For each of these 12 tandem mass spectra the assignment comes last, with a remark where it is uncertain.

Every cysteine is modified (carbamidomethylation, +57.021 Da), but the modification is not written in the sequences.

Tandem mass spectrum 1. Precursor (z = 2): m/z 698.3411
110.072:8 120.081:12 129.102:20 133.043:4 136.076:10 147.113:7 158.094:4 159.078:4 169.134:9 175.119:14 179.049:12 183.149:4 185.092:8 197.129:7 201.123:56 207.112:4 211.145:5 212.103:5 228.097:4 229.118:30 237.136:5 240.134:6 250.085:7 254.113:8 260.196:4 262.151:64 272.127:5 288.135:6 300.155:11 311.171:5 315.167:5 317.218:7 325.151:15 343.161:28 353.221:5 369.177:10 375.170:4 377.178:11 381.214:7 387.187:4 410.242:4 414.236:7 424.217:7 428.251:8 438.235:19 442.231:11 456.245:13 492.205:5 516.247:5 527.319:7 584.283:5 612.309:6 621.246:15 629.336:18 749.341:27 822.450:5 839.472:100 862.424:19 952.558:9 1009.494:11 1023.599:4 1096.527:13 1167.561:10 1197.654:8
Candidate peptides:
* DIASFIKEDDSR | almost certain
Assignments:
120.08 → F immonium
158.09 → y1-NH3+
159.08 → internal AS
175.12 → y1+
201.12 → a2+
229.12 → b2+
262.15 → y2+
300.16 → b3+
369.18 → b4-H2O+
375.17 → y6++
377.18 → y3+
387.19 → b4+
492.21 → y4+
516.25 → b5-H2O+
584.28 → y10++
621.25 → y5+
749.34 → y6+
862.42 → y7+
1009.49 → y8+
1096.53 → y9+
1167.56 → y10+

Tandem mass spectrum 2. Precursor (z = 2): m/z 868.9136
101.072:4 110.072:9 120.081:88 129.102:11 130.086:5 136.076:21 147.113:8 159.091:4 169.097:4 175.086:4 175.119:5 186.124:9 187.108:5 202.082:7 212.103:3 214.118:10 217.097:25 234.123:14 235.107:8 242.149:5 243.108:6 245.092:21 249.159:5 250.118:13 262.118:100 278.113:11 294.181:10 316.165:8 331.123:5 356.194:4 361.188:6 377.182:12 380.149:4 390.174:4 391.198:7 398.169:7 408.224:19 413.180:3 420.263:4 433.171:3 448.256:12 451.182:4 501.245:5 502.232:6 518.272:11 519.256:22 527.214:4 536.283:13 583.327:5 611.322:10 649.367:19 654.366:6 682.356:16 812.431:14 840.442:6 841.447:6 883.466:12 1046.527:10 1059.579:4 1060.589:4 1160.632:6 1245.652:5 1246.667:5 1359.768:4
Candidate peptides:
* FNVNSEYAYIQNFK | almost certain
Assignments:
101.07 → Q immonium
120.08 → F immonium
129.10 → y1-H2O+
130.09 → y1-NH3+
136.08 → Y immonium
147.11 → y1+
186.12 → internal NV-CO
202.08 → internal NS
214.12 → internal NV
234.12 → a2+
235.11 → internal YA
242.15 → internal IQ
243.11 → internal QN
245.09 → b2-NH3+
262.12 → b2+
294.18 → y2+
331.12 → internal NSE
356.19 → internal IQN
361.19 → b3+
390.17 → internal QNF
391.20 → y3-NH3+
398.17 → internal YAY
408.22 → y3+
451.18 → internal SEYA
518.27 → y4-H2O+
519.26 → y4-NH3+
527.21 → internal EYAY
536.28 → y4+
649.37 → y5+
812.43 → y6+
883.47 → y7+
1046.53 → y8+

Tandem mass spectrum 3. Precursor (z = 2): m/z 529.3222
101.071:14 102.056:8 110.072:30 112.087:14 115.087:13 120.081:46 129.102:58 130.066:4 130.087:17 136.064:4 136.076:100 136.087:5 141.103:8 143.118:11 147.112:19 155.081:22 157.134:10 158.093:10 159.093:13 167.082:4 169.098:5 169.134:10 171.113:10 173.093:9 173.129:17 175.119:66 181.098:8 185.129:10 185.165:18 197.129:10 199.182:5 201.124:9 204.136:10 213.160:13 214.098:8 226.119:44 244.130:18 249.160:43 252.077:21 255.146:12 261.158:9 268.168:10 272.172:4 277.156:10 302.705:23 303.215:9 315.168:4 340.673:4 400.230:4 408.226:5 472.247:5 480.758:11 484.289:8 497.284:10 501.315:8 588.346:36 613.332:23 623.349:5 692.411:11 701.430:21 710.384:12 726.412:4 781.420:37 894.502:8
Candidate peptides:
* ATALISGVLGR | almost certain
Assignments:
112.09 → R-NH3 immonium
155.08 → b2-H2O+
158.09 → y1-NH3+
173.09 → b2+
175.12 → y1+
226.12 → b3-H2O+
244.13 → b3+
484.29 → y5-NH3+
501.32 → y5+
588.35 → y6+
701.43 → y7+

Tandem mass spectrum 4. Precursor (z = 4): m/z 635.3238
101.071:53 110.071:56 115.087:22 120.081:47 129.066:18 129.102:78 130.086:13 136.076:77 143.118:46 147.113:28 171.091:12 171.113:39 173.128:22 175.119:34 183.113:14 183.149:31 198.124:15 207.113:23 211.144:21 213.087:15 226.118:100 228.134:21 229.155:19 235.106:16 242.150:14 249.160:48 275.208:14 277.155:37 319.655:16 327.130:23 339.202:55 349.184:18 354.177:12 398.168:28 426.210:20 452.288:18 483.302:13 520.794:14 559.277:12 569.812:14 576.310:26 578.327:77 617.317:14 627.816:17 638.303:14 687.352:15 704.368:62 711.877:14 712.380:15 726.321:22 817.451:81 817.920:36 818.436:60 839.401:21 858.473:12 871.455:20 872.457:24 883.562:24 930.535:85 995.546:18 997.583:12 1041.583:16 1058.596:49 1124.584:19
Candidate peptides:
* GANGVAYASLPDNAIEHFVEHAKK | highly likely
Assignments:
101.07 → a2+
110.07 → H immonium
120.08 → F immonium
129.07 → b2+
129.10 → y1-H2O+
130.09 → y1-NH3+
136.08 → Y immonium
147.11 → y1+
228.13 → internal GVA
275.21 → y2+
327.13 → internal PDN
398.17 → internal PDNA
483.30 → y4+
711.88 → y12++
712.38 → y12++ iso1
817.92 → y14++
995.55 → y8+
1124.58 → y9+

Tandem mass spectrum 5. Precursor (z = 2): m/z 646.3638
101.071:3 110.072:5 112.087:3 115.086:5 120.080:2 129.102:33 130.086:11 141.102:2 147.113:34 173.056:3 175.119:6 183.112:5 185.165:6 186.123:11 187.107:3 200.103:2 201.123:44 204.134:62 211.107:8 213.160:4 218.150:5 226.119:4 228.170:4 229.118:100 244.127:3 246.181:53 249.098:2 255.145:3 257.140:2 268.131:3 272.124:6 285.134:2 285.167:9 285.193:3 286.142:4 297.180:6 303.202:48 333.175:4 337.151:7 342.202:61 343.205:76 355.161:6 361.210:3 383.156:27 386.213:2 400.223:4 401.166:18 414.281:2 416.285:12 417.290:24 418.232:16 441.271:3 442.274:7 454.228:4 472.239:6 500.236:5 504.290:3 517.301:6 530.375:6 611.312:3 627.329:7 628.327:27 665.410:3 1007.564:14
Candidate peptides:
* GARPGLLPNSGPR | highly likely
Assignments:
101.07 → a2+
112.09 → R-NH3 immonium
175.12 → y1+
255.15 → y2-NH3+
285.17 → b3+
504.29 → y10++
665.41 → b7+
1007.56 → y10+

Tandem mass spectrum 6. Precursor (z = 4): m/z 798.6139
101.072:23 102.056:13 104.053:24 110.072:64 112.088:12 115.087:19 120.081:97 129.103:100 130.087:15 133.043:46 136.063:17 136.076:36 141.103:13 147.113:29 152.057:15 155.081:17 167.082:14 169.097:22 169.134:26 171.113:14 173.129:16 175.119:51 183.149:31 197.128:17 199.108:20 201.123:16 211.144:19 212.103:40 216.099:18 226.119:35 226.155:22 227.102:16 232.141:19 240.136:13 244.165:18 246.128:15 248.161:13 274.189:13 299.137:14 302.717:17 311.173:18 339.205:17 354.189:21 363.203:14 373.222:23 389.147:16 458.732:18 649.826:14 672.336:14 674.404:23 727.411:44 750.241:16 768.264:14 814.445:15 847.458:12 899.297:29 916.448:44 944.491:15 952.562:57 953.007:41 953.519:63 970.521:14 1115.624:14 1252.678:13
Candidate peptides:
* RNT[Phospho]GDSGMCIDPNVNLDHYPKPTGVPTR | about even
* RNTGDS[Phospho]GMCIDPNVNLDHYPKPTGVPTR | less likely
The fragments leave the site open.
Assignments (best match):
104.05 → M immonium
110.07 → H immonium
112.09 → R-NH3 immonium
133.04 → C(cam) immonium
136.08 → Y immonium
175.12 → y1+
311.17 → internal PNV
354.19 → b3-H3PO4+
373.22 → y3+
389.15 → internal CID
727.41 → y7+
768.26 → b7+
847.46 → y15++
899.30 → b8+
944.49 → y17-NH3++
952.56 → y9+
953.01 → y17++
1115.62 → y10+
1252.68 → y11+

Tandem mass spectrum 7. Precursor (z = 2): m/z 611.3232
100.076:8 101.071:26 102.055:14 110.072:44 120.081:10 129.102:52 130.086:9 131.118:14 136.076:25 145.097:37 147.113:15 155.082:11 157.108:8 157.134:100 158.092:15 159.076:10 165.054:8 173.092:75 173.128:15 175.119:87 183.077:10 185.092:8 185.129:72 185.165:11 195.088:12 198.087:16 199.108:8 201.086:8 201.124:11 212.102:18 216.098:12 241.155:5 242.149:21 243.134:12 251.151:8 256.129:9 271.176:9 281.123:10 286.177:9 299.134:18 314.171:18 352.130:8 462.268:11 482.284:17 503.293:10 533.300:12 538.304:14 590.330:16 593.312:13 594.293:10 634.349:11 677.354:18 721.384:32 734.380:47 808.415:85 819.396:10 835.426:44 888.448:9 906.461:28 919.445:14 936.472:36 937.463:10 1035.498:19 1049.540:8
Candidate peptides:
* TALQSSTASLSR | almost certain
Assignments:
101.07 → Q immonium
145.10 → a2+
155.08 → b2-H2O+
157.11 → y1-H2O+
158.09 → y1-NH3+
173.09 → b2+
175.12 → y1+
286.18 → b3+
462.27 → y4+
533.30 → y5+
634.35 → y6+
721.38 → y7+
808.42 → y8+
919.45 → y9-NH3+
936.47 → y9+

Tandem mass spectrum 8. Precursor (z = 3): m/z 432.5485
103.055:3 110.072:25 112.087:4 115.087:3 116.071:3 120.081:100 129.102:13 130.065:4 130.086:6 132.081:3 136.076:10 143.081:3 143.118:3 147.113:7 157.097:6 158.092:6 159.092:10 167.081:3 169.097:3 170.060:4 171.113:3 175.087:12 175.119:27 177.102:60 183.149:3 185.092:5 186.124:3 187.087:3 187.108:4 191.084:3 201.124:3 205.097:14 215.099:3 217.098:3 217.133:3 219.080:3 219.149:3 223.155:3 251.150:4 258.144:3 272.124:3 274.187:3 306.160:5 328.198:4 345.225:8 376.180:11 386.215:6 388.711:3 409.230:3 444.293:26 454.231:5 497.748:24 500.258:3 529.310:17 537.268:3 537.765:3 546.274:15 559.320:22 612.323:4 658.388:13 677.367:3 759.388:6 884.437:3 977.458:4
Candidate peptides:
* GFPSMFSRPNR | almost certain
Assignments:
112.09 → R-NH3 immonium
120.08 → F immonium
157.10 → internal PS-CO
158.09 → y1-NH3+
167.08 → internal PS-H2O
175.12 → y1+
177.10 → a2+
185.09 → internal PS
187.09 → b2-H2O+
191.08 → internal SM-CO
205.10 → b2+
219.08 → internal SM
386.22 → y3+
388.71 → y6++
454.23 → y7++
497.75 → y8++
537.27 → y9-H2O++
537.77 → y9-NH3++
546.27 → y9++
612.32 → y5-NH3+
759.39 → y6-NH3+
977.46 → y8-NH3+

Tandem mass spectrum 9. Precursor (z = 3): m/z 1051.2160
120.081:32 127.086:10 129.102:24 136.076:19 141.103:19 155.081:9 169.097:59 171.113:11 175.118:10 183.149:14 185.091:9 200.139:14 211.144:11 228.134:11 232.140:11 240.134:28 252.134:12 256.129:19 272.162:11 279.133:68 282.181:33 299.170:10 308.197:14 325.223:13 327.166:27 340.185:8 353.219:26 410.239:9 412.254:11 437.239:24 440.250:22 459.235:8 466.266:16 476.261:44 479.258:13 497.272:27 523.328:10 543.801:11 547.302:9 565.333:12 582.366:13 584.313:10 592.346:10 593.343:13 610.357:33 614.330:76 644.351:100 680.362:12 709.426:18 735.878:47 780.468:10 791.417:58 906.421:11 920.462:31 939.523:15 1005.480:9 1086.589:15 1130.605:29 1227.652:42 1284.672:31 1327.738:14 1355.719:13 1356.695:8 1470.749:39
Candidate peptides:
* SPAALGIVAQSSNTGVNIDAGPPIEFPAPFGR isolated at M+1 | highly likely
Assignments:
120.08 → F immonium
127.09 → internal GP-CO
141.10 → internal PA-CO
155.08 → internal GP
169.10 → internal PA
171.11 → internal LG
175.12 → y1+
183.15 → internal PI-CO
185.09 → b2+
211.14 → internal PI
228.13 → a3+
232.14 → y2+
240.13 → internal PAA
252.13 → internal GPP
256.13 → b3+
299.17 → a4+
308.20 → internal PPI
327.17 → b4+
340.19 → internal PIE
353.22 → internal PAAL
410.24 → internal PAALG
412.25 → a5+
437.24 → internal PPIE
440.25 → b5+
459.24 → y4-NH3+
476.26 → y4+
479.26 → b6-H2O+
497.27 → b6+
547.30 → y5+
592.35 → b7-H2O+
610.36 → b7+
614.33 → y11++
644.35 → y6+
709.43 → b8+
735.88 → y14++
780.47 → b9+
791.42 → y7+
920.46 → y8+
1130.61 → y10+
1227.65 → y11+
1284.67 → y12+
1355.72 → y13+
1470.75 → y14+

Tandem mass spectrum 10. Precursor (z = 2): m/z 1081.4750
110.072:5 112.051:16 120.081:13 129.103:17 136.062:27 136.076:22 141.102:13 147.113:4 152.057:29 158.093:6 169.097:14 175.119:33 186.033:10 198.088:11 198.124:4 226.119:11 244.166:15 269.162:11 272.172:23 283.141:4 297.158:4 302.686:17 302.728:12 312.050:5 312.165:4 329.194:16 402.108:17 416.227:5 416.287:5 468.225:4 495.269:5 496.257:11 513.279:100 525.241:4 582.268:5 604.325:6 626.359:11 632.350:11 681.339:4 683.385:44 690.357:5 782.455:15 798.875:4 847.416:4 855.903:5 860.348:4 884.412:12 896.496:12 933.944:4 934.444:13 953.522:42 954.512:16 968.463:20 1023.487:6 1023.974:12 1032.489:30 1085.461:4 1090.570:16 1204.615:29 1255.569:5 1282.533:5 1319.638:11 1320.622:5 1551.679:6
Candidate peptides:
* AGS[Phospho]VGGGGGYDGGHGNVGLPSGPR | almost certain
Assignments:
110.07 → H immonium
136.08 → Y immonium
158.09 → y1-NH3+
175.12 → y1+
198.09 → b3-H3PO4+
272.17 → y2+
297.16 → b4-H3PO4+
312.17 → y3-NH3+
329.19 → y3+
416.23 → y4+
468.23 → b7-H3PO4+
495.27 → y5-H2O+
496.26 → y5-NH3+
513.28 → y5+
525.24 → b8-H3PO4+
582.27 → b9-H3PO4+
626.36 → y6+
683.39 → y7+
782.46 → y8+
798.88 → y17++
855.90 → y19++
860.35 → b11-H3PO4+
884.41 → y20++
896.50 → y9+
933.94 → y21++
953.52 → y10+
968.46 → y22-H3PO4++
1032.49 → prec-H3PO4++
1090.57 → y11+
1204.62 → y13+
1282.53 → b16-H3PO4+
1319.64 → y14+
1551.68 → b19-H3PO4+

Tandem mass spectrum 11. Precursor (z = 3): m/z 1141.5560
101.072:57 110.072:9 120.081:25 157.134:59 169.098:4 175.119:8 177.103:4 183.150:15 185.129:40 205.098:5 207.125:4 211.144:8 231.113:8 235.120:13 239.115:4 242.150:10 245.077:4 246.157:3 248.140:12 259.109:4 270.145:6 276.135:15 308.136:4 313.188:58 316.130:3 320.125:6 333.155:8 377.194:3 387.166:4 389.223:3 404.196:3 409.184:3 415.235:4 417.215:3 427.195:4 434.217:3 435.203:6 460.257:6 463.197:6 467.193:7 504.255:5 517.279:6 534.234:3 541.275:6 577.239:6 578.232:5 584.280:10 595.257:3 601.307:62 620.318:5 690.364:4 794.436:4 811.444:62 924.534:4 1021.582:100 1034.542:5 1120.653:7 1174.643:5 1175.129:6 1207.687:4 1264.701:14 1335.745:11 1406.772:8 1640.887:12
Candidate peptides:
* AIQFGFDES[Phospho]PAITHSTPHAAGSVPIPIPGSNAR | more likely than not
* AIQFGFDESPAITHST[Phospho]PHAAGSVPIPIPGSNAR | less likely
* AIQFGFDESPAITHS[Phospho]TPHAAGSVPIPIPGSNAR | less likely
* AIQFGFDESPAIT[Phospho]HSTPHAAGSVPIPIPGSNAR | less likely
The fragments leave the site open.
Assignments (best match):
101.07 → Q immonium
110.07 → H immonium
120.08 → F immonium
157.13 → a2+
169.10 → internal PA
175.12 → y1+
177.10 → internal FG-CO
183.15 → internal PI-CO
185.13 → b2+
205.10 → internal FG
207.13 → internal PH-CO
211.14 → internal PI
235.12 → internal PH
239.12 → internal TH
242.15 → internal IQ
245.08 → internal DE
246.16 → y2+
248.14 → internal QF-CO
276.14 → internal QF
313.19 → b3+
320.13 → internal GFD
333.16 → internal QFG
377.19 → internal PHAA
427.20 → internal THST
434.22 → internal PHAAG
460.26 → b4+
467.19 → internal FGFD
504.26 → y5+
517.28 → b5+
584.28 → y6-NH3+
601.31 → y6+
811.44 → y8+
924.53 → y9+
1021.58 → y10+
1120.65 → y11+
1174.64 → y24++
1207.69 → y12+
1264.70 → y13+
1335.75 → y14+
1406.77 → y15+
1640.89 → y17+

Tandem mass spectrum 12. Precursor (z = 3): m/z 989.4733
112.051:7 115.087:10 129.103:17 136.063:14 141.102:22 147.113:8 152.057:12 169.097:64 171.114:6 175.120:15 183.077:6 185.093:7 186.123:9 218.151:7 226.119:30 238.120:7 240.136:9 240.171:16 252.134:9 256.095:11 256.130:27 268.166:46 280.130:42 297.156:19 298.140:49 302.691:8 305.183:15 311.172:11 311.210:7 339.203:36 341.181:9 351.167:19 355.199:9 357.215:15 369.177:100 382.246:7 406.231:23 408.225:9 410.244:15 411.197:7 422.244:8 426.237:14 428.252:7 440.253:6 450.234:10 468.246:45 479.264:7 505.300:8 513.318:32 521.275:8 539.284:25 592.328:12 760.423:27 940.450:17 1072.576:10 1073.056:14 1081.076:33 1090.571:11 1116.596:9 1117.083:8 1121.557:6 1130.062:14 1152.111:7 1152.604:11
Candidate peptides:
* [Acetyl]-ASPAVAAPQANGVTTLS[Phospho]RPQS[Phospho]PASVTSAK | less likely
* [Acetyl]-ASPAVAAPQANGVTT[Phospho]LSRPQS[Phospho]PASVTSAK | less likely
* [Acetyl]-ASPAVAAPQANGVTT[Phospho]LS[Phospho]RPQSPASVTSAK | less likely
* [Acetyl]-ASPAVAAPQANGVT[Phospho]TLS[Phospho]RPQSPASVTSAK | less likely
The fragments leave the site open.
Assignments (best match):
129.10 → y1-H2O+
147.11 → y1+
183.08 → b2-H2O+
218.15 → y2+
238.12 → internal SPA-H2O
240.14 → internal AAP
256.13 → internal SPA
268.17 → internal PAV
280.13 → b3-H2O+
297.16 → internal APQ
298.14 → b3+
305.18 → y3+
339.20 → internal PAVA
341.18 → a4+
351.17 → b4-H2O+
355.20 → internal SPAV
369.18 → b4+
406.23 → y4+
410.24 → internal PAVAA
411.20 → internal PQAN
440.25 → a5+
450.23 → b5-H2O+
468.25 → b5+
505.30 → y5+
521.28 → b6-H2O+
539.28 → b6+
592.33 → y6+
760.42 → y8+
1130.06 → y22-H3PO4++

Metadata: organism=Neurospora crassa. Enzyme used for proteolysis: trypsin. For these measurements the instrument was Q Exactive.